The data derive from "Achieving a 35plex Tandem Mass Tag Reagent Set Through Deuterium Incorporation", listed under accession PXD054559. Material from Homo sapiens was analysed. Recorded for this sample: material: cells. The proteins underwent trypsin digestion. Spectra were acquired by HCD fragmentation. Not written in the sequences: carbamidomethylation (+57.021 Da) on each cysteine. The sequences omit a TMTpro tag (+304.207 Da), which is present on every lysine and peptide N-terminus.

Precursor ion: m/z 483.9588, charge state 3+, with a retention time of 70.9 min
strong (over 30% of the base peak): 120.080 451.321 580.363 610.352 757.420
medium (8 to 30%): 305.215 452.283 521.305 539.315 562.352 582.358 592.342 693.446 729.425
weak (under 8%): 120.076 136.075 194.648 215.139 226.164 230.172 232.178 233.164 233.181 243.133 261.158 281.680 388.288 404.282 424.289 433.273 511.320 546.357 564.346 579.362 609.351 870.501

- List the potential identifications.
  FSAFLEK
Confidence in the match: 99%

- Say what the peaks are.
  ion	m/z
immonium F	120.080
int. LE-28	215.139
y_1^2+	226.164
int. FL-28	233.164
int. LE	243.133
int. FL	261.158
y_2-18^2+	281.680
cleaved tag	305.215
a_1	424.289
y_1	451.321
b_1	452.283
a_2	511.320
b_2-18	521.305
b_2	539.315
y_2-18	562.352
y_2	580.363
a_3	582.358
b_3-18	592.342
b_3	610.352
y_3	693.446
a_4	729.425
b_4	757.420
b_5	870.501